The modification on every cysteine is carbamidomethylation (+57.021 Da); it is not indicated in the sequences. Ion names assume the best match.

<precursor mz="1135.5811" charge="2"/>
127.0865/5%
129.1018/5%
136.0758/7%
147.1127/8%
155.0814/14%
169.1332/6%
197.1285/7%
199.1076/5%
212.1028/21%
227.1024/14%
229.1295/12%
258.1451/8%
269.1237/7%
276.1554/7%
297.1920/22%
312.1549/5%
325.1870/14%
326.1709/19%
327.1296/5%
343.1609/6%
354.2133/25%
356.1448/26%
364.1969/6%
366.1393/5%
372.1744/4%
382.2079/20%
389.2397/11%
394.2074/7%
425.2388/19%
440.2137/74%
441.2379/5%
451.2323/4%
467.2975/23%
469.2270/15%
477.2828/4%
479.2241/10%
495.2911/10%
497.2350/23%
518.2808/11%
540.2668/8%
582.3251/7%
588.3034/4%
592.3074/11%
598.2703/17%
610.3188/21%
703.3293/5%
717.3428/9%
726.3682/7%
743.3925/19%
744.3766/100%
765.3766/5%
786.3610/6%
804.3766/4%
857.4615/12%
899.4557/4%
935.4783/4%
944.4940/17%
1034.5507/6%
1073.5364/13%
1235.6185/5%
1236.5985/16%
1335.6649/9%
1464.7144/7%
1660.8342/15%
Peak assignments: 127.0865 -> internal GP-CO; 129.1018 -> y1-H2O; 136.0758 -> Imm-Y; 147.1127 -> y1; 155.0814 -> internal GP; 169.1332 -> internal PV-CO; 197.1285 -> internal PV; 199.1076 -> internal PE-CO; 212.1028 -> internal GPG; 227.1024 -> internal PE; 258.1451 -> y2-H2O; 269.1237 -> internal GPGG; 276.1554 -> y2; 297.1920 -> a4; 312.1549 -> internal DPV; 325.1870 -> b4; 326.1709 -> internal LDP; 343.1609 -> internal GGLD; 354.2133 -> a5; 356.1448 -> internal PEE; 364.1969 -> b5-H2O; 372.1744 -> internal EEL; 382.2079 -> b5; 389.2397 -> y3; 425.2388 -> internal LDPV; 440.2137 -> internal PGGLD; 467.2975 -> a6; 469.2270 -> internal LPEE; 477.2828 -> b6-H2O; 495.2911 -> b6; 518.2808 -> y4; 582.3251 -> a7; 588.3034 -> internal PVEVY; 592.3074 -> b7-H2O; 598.2703 -> internal PEELQ[Deamidated]; 610.3188 -> b7; 717.3428 -> internal PVEVYE; 726.3682 -> y6-H2O; 744.3766 -> y6; 857.4615 -> y7; 935.4783 -> b10; 944.4940 -> y8; 1034.5507 -> b11; 1073.5364 -> y9; 1236.5985 -> y10; 1335.6649 -> y11; 1464.7144 -> y12; 1660.8342 -> y14
Matches: {"LGPGGLDPVEVYESLPEELQ[Deamidated]K": "99%"}
Modifications: deamidation on Q20 | Intensity explained: 85% | From protein: Hsp90 co-chaperone Cdc37 (CDC37, Q16543) | Observed mass: 2269.148 Da | Order taken from the database: L1-G4, P8-V9, P16-E17

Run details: This sample is of Homo sapiens origin. Sample details: clinical group: histologically normal; time: adult; material: lung; extract: basic reversed-phase peptide fractionation; method: basic reversed-phase fractionation, LTQ Orbitrap Velos; fraction: 11. Peptides were generated by digestion with trypsin. Fragmented using HCD.